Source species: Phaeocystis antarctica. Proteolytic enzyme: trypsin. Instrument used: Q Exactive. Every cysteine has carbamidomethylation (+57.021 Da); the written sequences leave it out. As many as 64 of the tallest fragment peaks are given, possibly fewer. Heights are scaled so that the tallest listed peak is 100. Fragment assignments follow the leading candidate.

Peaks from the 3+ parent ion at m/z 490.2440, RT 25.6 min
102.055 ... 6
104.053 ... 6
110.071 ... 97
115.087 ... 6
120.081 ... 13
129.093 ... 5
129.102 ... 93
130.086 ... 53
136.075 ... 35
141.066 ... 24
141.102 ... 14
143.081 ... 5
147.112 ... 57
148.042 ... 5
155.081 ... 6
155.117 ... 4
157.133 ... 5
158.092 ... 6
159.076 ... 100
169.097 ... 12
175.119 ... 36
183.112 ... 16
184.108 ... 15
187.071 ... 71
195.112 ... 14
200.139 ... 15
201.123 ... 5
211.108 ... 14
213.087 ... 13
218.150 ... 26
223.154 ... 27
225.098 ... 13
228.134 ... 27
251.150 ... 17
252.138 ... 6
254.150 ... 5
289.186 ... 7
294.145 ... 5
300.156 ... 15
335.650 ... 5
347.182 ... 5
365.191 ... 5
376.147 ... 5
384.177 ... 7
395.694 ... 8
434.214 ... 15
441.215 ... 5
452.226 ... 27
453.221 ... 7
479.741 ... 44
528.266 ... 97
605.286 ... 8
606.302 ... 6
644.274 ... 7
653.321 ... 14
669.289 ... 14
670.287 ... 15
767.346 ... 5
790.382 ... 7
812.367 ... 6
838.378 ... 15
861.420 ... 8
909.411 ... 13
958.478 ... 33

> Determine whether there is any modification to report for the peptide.
No, nothing to report.

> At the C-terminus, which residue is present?
Residue: lysine (K).

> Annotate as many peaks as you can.
y1 147.112
y2 218.150
y3 289.186
y6 653.321
y7 790.382
y7++ 395.694
y8 861.420
y9 958.478
y9++ 479.741
y10++ 528.266
b2 187.071
b3 300.156
y1-H2O 129.102
y1-NH3 130.086
y2-H2O 200.139
y2-NH3 201.123
a2 159.076
int AA-CO 115.087
int PA-CO 141.102
int AA 143.081
int PA 169.097
int PP 195.112
int HS 225.098
int LN 228.134
Imm-H 110.071
Imm-Y 136.075

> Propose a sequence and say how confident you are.
DALNPPAHSNYAAK
Probability: 99%
Competing matches: none

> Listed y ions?
y1, y2, y3, y6, y7, y8, y9 and y10.

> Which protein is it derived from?
Uncharacterized protein (PANT1444_LOCUS20065, A0A7S0I3B8), residues 323 to 336.

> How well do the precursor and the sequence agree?
Calc. m/z 490.2442, error -0.3 ppm.

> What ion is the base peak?
Peak m/z 159.076 -> a2: the first 2 residues (DA), charge 1+, minus CO.